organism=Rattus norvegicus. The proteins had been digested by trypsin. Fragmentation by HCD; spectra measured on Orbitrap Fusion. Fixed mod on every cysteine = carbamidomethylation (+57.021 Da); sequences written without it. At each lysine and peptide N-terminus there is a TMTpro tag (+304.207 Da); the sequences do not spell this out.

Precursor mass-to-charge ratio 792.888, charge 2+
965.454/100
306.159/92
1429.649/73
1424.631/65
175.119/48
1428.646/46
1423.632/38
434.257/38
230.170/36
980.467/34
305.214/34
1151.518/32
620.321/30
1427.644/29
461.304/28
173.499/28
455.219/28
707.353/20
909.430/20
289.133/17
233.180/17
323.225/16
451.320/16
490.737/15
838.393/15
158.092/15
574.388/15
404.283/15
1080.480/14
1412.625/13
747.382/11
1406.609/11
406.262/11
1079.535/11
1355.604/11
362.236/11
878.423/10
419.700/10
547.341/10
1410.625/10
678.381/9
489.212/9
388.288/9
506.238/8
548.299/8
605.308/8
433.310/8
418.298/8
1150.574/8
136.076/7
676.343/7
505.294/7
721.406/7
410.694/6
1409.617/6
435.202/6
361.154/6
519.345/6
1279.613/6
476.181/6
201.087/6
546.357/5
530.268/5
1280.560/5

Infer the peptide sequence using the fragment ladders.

The precursor at m/z 792.888 with charge 2+ has a neutral mass of 1583.761 Da.

y ladder (C-terminus first), start = water + proton (19.018):
y1 175.119: +156.101 = R
y2 306.159: +131.040 = M
y3 435.202: +129.043 = E
y4 506.238: +71.036 = A
y5 605.308: +99.070 = V
y6 676.343: +71.035 = A
y7 747.382: +71.039 = A
y8 878.423: +131.041 = M
y9 965.454: +87.031 = S
y10 1080.480: +115.026 = D
y11 1151.518: +71.038 = A
How far from the last y ion to MH+? 433.25 = E with the terminal +304.21

b series read N-terminus first; origin at a proton (1.007):
b1 434.257: +433.250 = E with the terminal +304.21
b2 505.294: +71.037 = A
b3 620.321: +115.027 = D
b4 707.353: +87.032 = S
b5 838.393: +131.040 = M
b6 909.430: +71.037 = A
b7 980.467: +71.037 = A
b8 1079.535: +99.068 = V
b9 1150.574: +71.039 = A
b10 1279.613: +129.039 = E
MH+ - H2O - last b ion: 287.15 = perhaps M + R, or T + W (order unknown)

The peptide that matches is EADSMAAVAEMR, with a calculated mass of 1583.761 Da.

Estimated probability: 99%
What each peak is: [(158.09, "y1-NH3"), (175.12, "y1"), (201.09, "int AE"), (289.13, "y2-NH3"), (305.21, "tag ion"), (306.16, "y2"), (361.15, "int SMAA"), (406.26, "a1"), (434.26, "b1"), (435.20, "y3"), (489.21, "y4-NH3"), (505.29, "b2"), (506.24, "y4"), (605.31, "y5"), (620.32, "b3"), (676.34, "y6"), (707.35, "b4"), (747.38, "y7"), (838.39, "b5"), (878.42, "y8"), (909.43, "b6"), (965.45, "y9"), (980.47, "b7"), (1079.54, "b8"), (1080.48, "y10"), (1150.57, "b9"), (1151.52, "y11"), (1279.61, "b10")]